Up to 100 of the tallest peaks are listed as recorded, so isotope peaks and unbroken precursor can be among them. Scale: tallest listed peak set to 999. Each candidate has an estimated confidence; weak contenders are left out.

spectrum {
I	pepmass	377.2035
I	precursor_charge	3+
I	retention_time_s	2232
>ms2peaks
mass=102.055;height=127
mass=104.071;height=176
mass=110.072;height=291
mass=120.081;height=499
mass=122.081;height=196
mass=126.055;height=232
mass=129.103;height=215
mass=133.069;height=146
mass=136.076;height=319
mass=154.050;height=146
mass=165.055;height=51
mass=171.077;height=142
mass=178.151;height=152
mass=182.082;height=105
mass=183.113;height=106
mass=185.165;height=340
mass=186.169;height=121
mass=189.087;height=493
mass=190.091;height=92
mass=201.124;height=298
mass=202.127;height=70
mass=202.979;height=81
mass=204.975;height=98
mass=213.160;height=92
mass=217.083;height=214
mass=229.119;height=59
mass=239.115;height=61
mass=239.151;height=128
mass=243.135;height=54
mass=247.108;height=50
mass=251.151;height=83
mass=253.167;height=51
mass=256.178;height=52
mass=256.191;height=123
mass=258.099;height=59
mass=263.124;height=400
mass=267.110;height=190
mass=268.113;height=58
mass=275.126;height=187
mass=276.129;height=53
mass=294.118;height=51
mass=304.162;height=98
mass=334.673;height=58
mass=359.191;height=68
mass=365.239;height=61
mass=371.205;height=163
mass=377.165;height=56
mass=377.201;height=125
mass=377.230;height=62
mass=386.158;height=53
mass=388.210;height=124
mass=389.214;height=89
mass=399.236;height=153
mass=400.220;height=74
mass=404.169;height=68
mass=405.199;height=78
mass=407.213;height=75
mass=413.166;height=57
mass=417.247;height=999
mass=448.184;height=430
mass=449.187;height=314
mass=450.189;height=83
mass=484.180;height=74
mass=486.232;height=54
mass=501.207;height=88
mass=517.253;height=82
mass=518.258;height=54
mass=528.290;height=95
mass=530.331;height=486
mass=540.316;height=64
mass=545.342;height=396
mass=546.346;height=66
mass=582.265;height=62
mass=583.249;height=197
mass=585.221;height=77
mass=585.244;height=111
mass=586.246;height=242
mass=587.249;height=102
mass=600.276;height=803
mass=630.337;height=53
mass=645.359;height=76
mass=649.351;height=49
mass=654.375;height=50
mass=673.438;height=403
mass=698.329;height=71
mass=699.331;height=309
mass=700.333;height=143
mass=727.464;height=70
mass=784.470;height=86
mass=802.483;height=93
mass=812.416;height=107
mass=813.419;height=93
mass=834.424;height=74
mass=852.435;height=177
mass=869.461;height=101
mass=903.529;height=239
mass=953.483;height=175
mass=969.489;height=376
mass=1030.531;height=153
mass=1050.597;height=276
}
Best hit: VRDNDIREL (firm)
Modifications: none; Chemical formula: C46H80N16O17; Mass error: -0.1 ppm; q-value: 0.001; Protein's organism: Homo sapiens
Ion assignments: 102.055 is E immonium | 120.081 is b2-NH3^2 | 239.151 is b2-NH3 | 243.135 is y2-H2O | 256.178 is b2 | 371.205 is b3 | 377.201 is precursor^3 | 399.236 is y3-H2O | 400.220 is y3-NH3 | 417.247 is y3 | 501.207 is int RDND | 530.331 is y4 | 582.265 is b5-H2O | 583.249 is b5-NH3 | 600.276 is b5 | 645.359 is y5 | 852.435 is b7-NH3 | 869.461 is b7 | 1030.531 is y8

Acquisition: Sample: Homo sapiens. Immunopeptidomics of HLA class I peptides from HCT116 colon cancer cells treated with the PRMT5 inhibitor T1-44 or DMSO vehicle. The aim is to find retained-intron-derived peptides presented on MHC class I after PRMT5 inhibition. Recorded for this sample: strain: HCT116; material: colon cancer cells. Note that the peptides were measured with no protease digestion. Instrument for these spectra: Orbitrap Fusion Lumos.